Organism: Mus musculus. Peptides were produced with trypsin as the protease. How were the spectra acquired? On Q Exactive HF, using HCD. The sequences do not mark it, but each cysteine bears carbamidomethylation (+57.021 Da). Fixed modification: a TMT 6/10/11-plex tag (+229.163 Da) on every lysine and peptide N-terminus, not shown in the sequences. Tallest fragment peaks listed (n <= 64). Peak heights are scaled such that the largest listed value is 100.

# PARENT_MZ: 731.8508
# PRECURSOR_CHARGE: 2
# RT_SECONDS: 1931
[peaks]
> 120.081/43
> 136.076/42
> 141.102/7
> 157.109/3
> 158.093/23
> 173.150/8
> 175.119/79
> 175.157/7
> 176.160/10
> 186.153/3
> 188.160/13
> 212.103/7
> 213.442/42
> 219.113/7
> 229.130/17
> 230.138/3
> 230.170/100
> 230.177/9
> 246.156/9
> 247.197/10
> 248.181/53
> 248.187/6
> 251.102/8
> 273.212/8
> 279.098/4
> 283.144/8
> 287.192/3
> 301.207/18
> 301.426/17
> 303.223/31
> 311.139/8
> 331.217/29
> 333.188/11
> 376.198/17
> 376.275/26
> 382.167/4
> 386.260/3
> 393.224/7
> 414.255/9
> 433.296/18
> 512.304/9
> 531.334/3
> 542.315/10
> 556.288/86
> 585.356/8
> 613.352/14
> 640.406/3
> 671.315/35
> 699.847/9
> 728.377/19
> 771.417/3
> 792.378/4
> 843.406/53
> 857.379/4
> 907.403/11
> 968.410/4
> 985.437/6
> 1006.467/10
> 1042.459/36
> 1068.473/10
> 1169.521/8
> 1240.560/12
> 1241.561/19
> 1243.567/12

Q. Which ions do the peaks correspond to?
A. [(175.119, "y1"), (246.156, "y2"), (393.224, "y3"), (556.288, "y4"), (671.315, "y5"), (857.379, "y7"), (985.437, "y8"), (331.217, "b1"), (792.378, "b5"), (907.403, "b6"), (157.109, "y1-H2O"), (158.093, "y1-NH3"), (229.130, "y2-NH3"), (376.198, "y3-NH3"), (968.410, "y8-NH3"), (1068.473, "y9-CH4SO"), (414.255, "b2-CH4SO"), (542.315, "b3-CH4SO"), (613.352, "b4-CH4SO"), (728.377, "b5-CH4SO"), (843.406, "b6-CH4SO"), (1006.467, "b7-CH4SO"), (303.223, "a1"), (699.847, "precursor-CH4SO++"), (120.081, "imm F"), (136.076, "imm Y"), (230.170, "cleaved tag")]

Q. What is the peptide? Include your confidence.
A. TM[+15.9949]QADDYFAR
Assignment confidence: 0.90